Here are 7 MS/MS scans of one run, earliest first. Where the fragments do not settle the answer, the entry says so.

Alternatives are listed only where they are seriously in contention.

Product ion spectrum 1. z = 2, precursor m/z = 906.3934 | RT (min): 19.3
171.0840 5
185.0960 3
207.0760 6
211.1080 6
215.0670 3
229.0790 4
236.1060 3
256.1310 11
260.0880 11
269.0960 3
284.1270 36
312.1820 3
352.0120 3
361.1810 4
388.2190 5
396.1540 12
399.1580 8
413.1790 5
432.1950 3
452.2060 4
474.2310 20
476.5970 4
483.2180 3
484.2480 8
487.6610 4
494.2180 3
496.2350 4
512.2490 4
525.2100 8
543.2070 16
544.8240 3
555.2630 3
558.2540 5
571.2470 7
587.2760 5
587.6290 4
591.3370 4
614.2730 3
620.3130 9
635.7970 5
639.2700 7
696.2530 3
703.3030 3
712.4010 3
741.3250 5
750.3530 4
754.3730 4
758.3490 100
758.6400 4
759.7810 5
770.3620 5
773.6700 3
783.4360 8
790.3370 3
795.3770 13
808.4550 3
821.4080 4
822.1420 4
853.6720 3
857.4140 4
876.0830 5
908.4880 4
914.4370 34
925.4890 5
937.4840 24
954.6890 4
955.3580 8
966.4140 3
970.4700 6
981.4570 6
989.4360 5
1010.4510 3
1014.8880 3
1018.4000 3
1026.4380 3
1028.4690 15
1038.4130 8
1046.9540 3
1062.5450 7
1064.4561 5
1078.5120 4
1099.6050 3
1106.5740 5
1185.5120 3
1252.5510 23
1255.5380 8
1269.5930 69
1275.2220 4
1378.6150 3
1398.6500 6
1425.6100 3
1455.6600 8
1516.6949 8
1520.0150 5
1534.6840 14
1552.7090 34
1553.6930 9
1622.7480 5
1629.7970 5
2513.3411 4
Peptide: DGSPGEP[Oxidation]GANGVP[Oxidation]GNP[Oxidation]GER
Certainty: favoured
Runners-up: nothing close
Fragment assignments: 361.1810 = y(3); 474.2310 = y(4); 758.3490 = y(7); 857.4140 = y(8); 914.4370 = y(9); 1028.4690 = y(10); 1269.5930 = y(13); 1398.6500 = y(14); 1455.6600 = y(15); 1552.7090 = y(16); 260.0880 = b(3); 543.2070 = b(6); 955.3580 = b(11); 571.2470 = y(5)-NH3; 741.3250 = y(7)-NH3; 1010.4510 = y(10)-H2O; 1252.5510 = y(13)-NH3; 1534.6840 = y(16)-H2O; 396.1540 = b(5)-H2O; 284.1270 = PGE internal; 413.1790 = P[Oxidation]GANG internal; 512.2490 = P[Oxidation]GANGV internal

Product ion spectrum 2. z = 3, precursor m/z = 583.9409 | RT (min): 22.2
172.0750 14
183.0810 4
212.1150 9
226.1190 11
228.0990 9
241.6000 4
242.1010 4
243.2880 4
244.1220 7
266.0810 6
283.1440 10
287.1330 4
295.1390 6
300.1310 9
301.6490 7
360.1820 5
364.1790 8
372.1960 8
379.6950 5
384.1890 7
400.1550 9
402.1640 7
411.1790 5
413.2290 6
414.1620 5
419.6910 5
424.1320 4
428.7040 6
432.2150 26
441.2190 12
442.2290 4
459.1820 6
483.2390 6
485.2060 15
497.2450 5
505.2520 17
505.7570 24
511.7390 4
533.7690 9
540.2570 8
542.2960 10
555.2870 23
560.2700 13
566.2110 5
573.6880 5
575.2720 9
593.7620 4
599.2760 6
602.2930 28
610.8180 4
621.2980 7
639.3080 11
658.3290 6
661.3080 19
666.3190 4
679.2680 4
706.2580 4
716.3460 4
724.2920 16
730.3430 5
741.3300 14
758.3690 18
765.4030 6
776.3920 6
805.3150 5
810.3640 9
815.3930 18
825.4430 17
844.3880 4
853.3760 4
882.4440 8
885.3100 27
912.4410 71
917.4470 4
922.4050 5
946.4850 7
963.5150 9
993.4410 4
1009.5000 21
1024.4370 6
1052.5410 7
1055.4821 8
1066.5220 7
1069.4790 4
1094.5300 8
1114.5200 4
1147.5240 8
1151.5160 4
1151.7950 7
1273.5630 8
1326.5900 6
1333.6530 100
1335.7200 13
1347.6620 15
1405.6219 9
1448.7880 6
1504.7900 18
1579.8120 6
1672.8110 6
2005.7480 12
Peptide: NGETGPQGPPGPTGAP[Oxidation]GDK
Certainty: favoured
Runners-up: nothing close
Fragment assignments: 432.2150 = y(4); 560.2700 = y(6); 661.3080 = y(7); 758.3690 = y(8); 379.6950 = y(8) 2+; 815.3930 = y(9); 912.4410 = y(10); 1009.5000 = y(11); 505.2520 = y(11) 2+; 1066.5220 = y(12); 533.7690 = y(12) 2+; 172.0750 = b(2); 402.1640 = b(4); 459.1820 = b(5); 741.3300 = b(8); 666.3190 = y(15)-NH3 2+; 716.3460 = y(16)-H2O 2+; 724.2920 = b(8)-NH3; 283.1440 = GPQ internal; 384.1890 = TGPQ internal

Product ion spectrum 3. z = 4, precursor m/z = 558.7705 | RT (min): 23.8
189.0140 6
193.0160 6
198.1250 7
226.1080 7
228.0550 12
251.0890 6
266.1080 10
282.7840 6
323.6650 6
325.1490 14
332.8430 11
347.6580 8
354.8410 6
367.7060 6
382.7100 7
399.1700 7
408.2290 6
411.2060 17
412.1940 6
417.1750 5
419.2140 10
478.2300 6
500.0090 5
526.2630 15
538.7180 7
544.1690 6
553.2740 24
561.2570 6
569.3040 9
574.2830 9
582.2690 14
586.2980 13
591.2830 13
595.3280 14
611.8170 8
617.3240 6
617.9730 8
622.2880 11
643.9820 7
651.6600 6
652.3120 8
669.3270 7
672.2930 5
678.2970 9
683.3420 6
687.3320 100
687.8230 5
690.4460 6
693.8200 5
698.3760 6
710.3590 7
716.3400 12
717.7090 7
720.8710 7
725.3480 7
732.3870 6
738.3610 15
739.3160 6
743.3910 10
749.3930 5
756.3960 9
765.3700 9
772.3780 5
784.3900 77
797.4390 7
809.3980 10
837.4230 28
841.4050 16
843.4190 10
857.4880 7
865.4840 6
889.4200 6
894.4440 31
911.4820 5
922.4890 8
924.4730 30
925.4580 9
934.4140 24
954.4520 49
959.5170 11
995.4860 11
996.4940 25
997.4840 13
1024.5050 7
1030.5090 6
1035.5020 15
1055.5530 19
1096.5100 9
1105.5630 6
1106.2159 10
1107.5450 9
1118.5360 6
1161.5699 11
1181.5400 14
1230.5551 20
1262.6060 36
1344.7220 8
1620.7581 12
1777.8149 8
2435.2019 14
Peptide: GETGPAGRP[Oxidation]GEVGPP[Oxidation]GPP[Oxidation]GP[Oxidation]AGEK
Certainty: outside chance
Runners-up: nothing close
Fragment assignments: 574.2830 = y(6); 687.3320 = y(7); 784.3900 = y(8); 841.4050 = y(9); 954.4520 = y(10); 526.2630 = y(11) 2+; 1181.5400 = b(13); 591.2830 = b(13) 2+; 669.3270 = y(7)-H2O; 582.2690 = b(13)-H2O 2+; 687.8230 = b(15)-NH3 2+; 325.1490 = GPP[Oxidation]G internal; 478.2300 = PP[Oxidation]GPP[Oxidation] internal

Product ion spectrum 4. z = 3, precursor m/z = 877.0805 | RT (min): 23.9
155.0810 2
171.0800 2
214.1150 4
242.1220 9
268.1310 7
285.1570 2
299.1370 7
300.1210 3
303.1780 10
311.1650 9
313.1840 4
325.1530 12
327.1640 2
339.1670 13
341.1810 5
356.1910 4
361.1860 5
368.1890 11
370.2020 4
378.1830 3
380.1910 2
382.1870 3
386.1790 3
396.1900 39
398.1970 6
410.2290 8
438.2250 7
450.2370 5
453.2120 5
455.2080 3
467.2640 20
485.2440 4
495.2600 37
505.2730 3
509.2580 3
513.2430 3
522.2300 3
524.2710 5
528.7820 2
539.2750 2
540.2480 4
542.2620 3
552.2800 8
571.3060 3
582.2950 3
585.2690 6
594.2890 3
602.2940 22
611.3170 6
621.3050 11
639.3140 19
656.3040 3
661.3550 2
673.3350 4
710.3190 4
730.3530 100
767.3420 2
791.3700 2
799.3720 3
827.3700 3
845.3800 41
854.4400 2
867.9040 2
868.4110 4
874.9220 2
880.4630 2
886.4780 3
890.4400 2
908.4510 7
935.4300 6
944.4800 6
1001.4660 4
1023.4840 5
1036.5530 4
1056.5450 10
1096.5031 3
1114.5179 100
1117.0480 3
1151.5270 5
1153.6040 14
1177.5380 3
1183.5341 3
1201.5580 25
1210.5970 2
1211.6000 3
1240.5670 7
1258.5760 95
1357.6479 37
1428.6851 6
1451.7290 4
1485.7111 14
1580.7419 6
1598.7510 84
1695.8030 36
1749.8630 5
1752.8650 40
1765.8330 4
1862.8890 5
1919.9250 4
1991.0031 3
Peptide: none found

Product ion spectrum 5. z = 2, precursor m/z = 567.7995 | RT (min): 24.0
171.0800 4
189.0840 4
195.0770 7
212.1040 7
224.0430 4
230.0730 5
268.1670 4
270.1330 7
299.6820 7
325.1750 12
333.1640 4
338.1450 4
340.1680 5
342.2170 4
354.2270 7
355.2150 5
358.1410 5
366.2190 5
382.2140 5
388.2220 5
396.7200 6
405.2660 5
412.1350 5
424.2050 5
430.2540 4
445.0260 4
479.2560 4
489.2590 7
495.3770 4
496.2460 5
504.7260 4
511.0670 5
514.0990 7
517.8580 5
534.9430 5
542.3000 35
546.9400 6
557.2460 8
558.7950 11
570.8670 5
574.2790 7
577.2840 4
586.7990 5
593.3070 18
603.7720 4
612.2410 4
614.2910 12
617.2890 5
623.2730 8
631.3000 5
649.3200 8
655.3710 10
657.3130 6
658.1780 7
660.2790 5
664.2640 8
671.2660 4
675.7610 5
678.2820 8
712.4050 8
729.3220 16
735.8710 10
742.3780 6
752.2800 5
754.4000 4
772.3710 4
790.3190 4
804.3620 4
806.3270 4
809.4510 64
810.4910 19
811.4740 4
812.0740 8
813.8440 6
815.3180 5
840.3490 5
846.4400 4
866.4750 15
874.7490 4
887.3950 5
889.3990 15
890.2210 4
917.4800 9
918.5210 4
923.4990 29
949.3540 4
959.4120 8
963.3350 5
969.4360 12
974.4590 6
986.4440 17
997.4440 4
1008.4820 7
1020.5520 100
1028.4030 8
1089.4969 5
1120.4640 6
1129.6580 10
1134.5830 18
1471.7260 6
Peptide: GGPGGPGLP[Oxidation]GPAGK
Certainty: outside chance
Runners-up: GGPGGPGLPGP[Oxidation]AGK - outside chance
Fragment assignments, assuming the first: 542.3000 = y(6); 655.3710 = y(7); 712.4050 = y(8); 809.4510 = y(9); 866.4750 = y(10); 923.4990 = y(11); 1020.5520 = y(12); 212.1040 = b(3); 593.3070 = b(8); 396.7200 = y(9)-NH3 2+; 558.7950 = p-H2O 2+; 268.1670 = PGL internal

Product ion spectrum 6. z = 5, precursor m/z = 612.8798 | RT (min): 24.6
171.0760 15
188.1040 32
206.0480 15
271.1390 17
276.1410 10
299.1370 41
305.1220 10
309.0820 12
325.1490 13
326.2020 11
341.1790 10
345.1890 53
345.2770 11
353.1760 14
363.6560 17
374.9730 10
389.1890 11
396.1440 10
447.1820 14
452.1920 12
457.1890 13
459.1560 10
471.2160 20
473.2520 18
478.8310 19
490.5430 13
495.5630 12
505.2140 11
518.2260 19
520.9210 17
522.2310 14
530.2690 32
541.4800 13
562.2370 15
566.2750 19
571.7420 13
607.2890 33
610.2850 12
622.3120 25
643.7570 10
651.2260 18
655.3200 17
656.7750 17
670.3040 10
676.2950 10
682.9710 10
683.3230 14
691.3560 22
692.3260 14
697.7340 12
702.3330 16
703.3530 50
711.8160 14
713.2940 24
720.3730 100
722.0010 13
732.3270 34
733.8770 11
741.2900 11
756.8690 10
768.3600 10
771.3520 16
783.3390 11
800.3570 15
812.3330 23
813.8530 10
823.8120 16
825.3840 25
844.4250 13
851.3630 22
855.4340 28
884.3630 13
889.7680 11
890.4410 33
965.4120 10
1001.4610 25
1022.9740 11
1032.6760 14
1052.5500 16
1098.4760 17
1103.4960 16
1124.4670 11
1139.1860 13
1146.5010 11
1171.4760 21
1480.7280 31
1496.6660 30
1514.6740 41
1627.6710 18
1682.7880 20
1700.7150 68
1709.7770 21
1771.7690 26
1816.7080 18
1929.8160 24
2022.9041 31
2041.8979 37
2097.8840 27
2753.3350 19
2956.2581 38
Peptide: GPP[Oxidation]GPQGLP[Oxidation]GQP[Oxidation]GTAGEP[Oxidation]GRDGNP[Oxidation]GSDGQP[Oxidation]GR
Certainty: outside chance
Runners-up: GP[Oxidation]PGPQGLP[Oxidation]GQP[Oxidation]GTAGEP[Oxidation]GRDGNP[Oxidation]GSDGQP[Oxidation]GR - outside chance
Fragment assignments, assuming the first: 345.1890 = y(3); 473.2520 = y(4); 530.2690 = y(5); 732.3270 = y(7); 1514.6740 = y(15); 1700.7150 = y(17); 1771.7690 = y(18); 1929.8160 = y(20); 965.4120 = y(20) 2+; 325.1490 = b(4); 607.2890 = b(7); 720.3730 = b(8); 890.4410 = b(10); 1022.9740 = b(22) 2+; 771.3520 = y(8)-H2O; 1171.4760 = y(12)-NH3; 1496.6660 = y(15)-H2O; 813.8530 = y(16)-NH3 2+; 703.3530 = b(8)-NH3; 1001.4610 = b(11)-NH3; 299.1370 = P[Oxidation]GQ internal

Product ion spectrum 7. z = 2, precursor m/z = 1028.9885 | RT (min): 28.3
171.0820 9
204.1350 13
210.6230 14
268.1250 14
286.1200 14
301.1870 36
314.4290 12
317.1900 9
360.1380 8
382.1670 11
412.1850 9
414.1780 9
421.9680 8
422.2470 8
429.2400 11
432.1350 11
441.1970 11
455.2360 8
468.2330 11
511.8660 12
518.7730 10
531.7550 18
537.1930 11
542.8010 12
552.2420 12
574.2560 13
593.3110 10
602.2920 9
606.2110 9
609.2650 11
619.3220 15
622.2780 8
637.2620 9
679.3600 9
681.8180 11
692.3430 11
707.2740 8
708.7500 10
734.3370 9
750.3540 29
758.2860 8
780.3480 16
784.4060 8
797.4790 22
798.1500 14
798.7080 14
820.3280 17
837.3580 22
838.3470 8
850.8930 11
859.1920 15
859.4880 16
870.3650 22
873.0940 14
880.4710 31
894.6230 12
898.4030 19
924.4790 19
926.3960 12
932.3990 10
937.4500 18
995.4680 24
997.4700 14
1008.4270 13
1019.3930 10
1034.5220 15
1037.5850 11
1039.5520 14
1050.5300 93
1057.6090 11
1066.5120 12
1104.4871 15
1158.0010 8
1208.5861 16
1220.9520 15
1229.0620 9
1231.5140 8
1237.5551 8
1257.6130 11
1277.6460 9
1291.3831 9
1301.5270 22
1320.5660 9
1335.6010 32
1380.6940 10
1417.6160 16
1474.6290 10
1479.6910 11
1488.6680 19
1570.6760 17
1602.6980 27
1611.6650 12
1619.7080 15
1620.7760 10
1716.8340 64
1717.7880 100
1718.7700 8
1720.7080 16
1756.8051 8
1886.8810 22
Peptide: GLP[Oxidation]GPP[Oxidation]GNNGNP[Oxidation]GPP[Oxidation]GPSGAPGK
Certainty: outside chance
Runners-up: nothing close
Fragment assignments: 204.1350 = y(2); 301.1870 = y(3); 429.2400 = y(5); 880.4710 = y(10); 1050.5300 = y(12); 1716.8340 = y(19); 1886.8810 = y(21); 1756.8051 = b(20); 602.2920 = y(14)-H2O 2+; 1488.6680 = y(17)-H2O; 1602.6980 = y(18)-NH3

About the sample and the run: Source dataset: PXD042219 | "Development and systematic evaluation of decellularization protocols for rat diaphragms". Taxonomy: Rattus norvegicus. Peptides were generated by digestion with trypsin. MS/MS acquired on impact II.